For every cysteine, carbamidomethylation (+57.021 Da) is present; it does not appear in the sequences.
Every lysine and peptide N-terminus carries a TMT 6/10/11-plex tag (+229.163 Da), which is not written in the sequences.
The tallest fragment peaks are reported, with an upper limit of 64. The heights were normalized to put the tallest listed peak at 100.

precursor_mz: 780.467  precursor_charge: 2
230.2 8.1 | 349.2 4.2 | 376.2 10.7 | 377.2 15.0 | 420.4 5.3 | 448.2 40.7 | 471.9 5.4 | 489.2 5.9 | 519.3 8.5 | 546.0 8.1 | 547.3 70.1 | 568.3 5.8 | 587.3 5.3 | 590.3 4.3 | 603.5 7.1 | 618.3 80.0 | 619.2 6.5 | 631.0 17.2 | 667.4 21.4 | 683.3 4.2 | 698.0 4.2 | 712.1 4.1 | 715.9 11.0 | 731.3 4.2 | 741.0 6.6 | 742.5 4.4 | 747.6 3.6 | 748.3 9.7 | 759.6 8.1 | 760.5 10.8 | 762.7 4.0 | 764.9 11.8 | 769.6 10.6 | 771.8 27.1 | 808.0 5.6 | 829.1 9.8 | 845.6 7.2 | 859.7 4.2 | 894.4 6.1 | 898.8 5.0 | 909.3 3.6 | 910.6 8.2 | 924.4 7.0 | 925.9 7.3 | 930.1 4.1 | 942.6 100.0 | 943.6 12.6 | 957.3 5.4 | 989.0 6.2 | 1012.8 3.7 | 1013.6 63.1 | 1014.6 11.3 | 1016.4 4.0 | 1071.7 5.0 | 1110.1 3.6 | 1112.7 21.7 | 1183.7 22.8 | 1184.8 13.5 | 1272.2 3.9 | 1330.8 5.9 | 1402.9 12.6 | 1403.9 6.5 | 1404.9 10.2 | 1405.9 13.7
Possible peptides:
  FAVAPNQNLK (99%)
Mods: only the fixed ones; Theoretical neutral mass: 1558.9237 Da; Matched intensity: 59%; Backbone bonds with an ion: 8 of 9; Residues whose order the peaks leave open: N6-Q7
Explained peaks: a1 = 349.2; y1 = 376.2; b1 = 377.2; a2 = 420.4; b2 = 448.2; y6++ = 471.9; y2 = 489.2; a3 = 519.3; b3 = 547.3; y3 = 603.5; b4 = 618.3; b4 isotope = 619.2; y5 = 845.6; y6 = 942.6; y6 isotope = 943.6; y7 = 1013.6; y7 isotope = 1014.6; b8 = 1071.7; y8 = 1112.7; y9 = 1183.7

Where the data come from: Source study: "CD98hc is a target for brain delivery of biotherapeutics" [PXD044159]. Sampled organism(s): Homo sapiens. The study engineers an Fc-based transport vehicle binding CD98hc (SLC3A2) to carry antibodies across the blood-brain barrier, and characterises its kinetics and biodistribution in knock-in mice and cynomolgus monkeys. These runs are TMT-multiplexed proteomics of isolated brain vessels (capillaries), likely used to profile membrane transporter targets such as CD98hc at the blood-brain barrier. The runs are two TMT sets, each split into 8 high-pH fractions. The digestion used trypsin. Instrument used: Orbitrap Fusion. Fragmentation used: CID. Fragment tolerance: 0.5 m/z.